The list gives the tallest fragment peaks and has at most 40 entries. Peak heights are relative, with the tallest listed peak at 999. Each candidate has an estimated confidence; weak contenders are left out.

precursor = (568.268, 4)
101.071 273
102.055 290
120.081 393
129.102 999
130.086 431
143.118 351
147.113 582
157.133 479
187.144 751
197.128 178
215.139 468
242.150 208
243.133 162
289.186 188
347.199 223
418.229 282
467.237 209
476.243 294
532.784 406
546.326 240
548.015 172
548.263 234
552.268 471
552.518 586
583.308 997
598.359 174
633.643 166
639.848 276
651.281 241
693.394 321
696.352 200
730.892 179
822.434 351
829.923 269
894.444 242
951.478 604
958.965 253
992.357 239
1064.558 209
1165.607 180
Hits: {"M(+15.99)DQDKDDQITLEEFKEAAK": 0.99}
Molecular formula: C95H152N24O38S
Theoretical neutral mass: 2269.0420 Da
Share of listed intensity explained: 80%
Cleavages seen: 10 of 18
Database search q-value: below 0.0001
Protein: Hippocalcin-like protein 4 (HPCAL4, Q9UM19)
Protein positions: 158-176
Assigned peaks:
ion	m/z
imm. Q	101.071
imm. E	102.055
imm. F	120.081
y1-18	129.102
y1-17	130.086
y1	147.113
int. IT-28	187.144
int. IT-18	197.128
int. IT	215.139
int. QI	242.150
int. LE	243.133
y3	289.186
y6^2+	347.199
y4	418.229
y8-18^2+	467.237
y8^2+	476.243
y9^2+	532.784
y5	546.326
prec-64^4+	552.268
prec-64^4+ iso1	552.518
y10^2+	583.308
y11^2+	639.848
b11-18^2+	651.281
y6	693.394
y7	822.434
y8	951.478
b8	992.357
y9	1064.558
y10	1165.607

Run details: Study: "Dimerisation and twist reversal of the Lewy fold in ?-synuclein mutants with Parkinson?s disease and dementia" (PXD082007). The sample originates from Homo sapiens. Sample conditions: material: brain; extract: sarkosyl-insoluble fraction; clinical group: Parkinson's disease; method: label-free LC-MS/MS, Q Exactive Plus. Proteins were cut into peptides with trypsin. Fragmented using HCD.